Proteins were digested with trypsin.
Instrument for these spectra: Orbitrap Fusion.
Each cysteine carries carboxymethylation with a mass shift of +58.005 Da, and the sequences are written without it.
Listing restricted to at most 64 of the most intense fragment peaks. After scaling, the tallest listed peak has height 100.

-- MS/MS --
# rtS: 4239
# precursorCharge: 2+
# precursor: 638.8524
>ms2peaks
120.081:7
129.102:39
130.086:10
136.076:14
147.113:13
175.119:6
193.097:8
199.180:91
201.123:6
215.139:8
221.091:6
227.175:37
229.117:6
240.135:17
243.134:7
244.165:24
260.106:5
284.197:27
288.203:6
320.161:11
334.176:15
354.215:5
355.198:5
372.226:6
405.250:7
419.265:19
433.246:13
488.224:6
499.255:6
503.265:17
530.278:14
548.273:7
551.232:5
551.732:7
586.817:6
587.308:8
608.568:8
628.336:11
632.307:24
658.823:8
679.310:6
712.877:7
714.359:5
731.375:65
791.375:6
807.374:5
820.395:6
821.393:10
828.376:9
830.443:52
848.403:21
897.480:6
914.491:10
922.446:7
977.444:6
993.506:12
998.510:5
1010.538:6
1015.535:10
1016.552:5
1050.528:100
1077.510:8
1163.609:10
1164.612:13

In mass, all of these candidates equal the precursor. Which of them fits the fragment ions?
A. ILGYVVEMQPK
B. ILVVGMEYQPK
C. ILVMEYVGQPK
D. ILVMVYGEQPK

Candidate A: ILGYVVEMQPK. Matched b and y ions by option: 12 for A, 6 for B, 6 for C and 6 for D.

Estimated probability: 99%
Interpreted peaks: {"y1-18": 129.102, "y1-17": 130.086, "immonium Y": 136.076, "y1": 147.113, "internal-GY-28": 193.097, "a2": 199.180, "internal-VE-28": 201.123, "internal-GY": 221.091, "b2": 227.175, "internal-VE": 229.117, "y2": 244.165, "internal-MQ": 260.106, "b3": 284.197, "internal-GYV": 320.161, "internal-LGY": 334.176, "y3-18": 354.215, "y3-17": 355.198, "y3": 372.226, "internal-LGYV": 433.246, "y4": 503.265, "y5": 632.307, "y6": 731.375, "y7": 830.443, "y8": 993.506, "b9-18": 1015.535, "y9": 1050.528, "y10": 1163.609, "y10 iso1": 1164.612}